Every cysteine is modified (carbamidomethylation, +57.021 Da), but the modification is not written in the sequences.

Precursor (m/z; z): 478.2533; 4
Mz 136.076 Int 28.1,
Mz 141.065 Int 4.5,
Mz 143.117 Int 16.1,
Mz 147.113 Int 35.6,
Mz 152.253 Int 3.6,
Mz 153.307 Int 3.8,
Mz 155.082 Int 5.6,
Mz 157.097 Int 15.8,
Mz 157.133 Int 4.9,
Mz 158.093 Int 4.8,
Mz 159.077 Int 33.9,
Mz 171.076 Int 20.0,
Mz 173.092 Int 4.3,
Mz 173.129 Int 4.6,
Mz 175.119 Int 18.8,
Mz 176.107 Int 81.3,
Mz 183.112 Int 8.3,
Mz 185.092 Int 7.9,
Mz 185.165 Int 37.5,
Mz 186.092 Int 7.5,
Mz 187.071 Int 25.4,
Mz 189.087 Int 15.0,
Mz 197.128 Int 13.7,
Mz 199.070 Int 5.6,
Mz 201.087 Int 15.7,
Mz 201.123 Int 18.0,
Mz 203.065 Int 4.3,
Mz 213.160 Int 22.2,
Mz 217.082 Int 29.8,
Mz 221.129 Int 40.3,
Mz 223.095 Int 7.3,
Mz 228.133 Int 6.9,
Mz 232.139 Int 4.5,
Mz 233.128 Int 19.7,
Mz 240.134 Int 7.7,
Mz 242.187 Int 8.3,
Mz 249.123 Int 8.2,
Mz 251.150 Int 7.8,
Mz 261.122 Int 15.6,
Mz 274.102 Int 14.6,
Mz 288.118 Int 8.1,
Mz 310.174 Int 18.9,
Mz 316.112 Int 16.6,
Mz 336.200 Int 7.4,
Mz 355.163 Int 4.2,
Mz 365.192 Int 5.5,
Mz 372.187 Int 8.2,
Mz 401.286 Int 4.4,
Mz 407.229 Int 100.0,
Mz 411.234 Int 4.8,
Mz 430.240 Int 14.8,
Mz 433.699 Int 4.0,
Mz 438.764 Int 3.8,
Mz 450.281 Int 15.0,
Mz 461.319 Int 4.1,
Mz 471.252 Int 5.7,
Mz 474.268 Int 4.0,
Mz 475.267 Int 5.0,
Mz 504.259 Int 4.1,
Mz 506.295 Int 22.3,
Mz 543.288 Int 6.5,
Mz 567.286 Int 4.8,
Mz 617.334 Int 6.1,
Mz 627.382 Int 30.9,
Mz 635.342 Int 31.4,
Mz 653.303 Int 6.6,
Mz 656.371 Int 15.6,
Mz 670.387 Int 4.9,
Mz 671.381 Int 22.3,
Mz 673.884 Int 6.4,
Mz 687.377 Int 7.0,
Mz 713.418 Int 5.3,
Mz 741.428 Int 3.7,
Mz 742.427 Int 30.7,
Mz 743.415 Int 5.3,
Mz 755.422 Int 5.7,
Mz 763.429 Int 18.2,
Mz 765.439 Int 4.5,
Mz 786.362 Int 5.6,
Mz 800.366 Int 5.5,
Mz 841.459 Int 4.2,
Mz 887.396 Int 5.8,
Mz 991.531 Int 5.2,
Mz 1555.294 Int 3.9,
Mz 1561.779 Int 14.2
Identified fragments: Imm-Y = 136.076, y1 = 147.113, a2 = 221.129, b2 = 249.123, TDA internal = 288.118, y2 = 310.174, DAE internal = 316.112, QKD internal = 372.187, y3 = 407.229, y7²⁺ = 438.764, VQKD internal = 471.252, y4 = 506.295, y5-H2O = 617.334, y5 = 635.342, y11²⁺ = 673.884, y6 = 763.429, y8 = 991.531
Peptide call: FTDAEVQKDIKEVPYK (prob. 99%)
Chemical formula: C87H136N20O28; Error: +0.4 ppm; Intensity explained: 31%; Backbone bonds with an ion: 10 of 15; Protein: Iron-sulfur cluster biogenesis chaperone, mitochondrial (BJF96_g2420, A0A2J8CSB9); Location: 119-134; Order taken from the database: F1-T2, D3-E5, V6-K8

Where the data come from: Sample organism: Verticillium dahliae JR2. Sample conditions: strain: JR2; material: mycelium; medium: potato dextrose medium; time: 5 days growth; extract: GFP-Trap pull-down eluate. The protein sample was treated with trypsin for digestion. Instrument: Q Exactive HF. Fragments with a clear isotope pattern were recalculated as singly charged ions.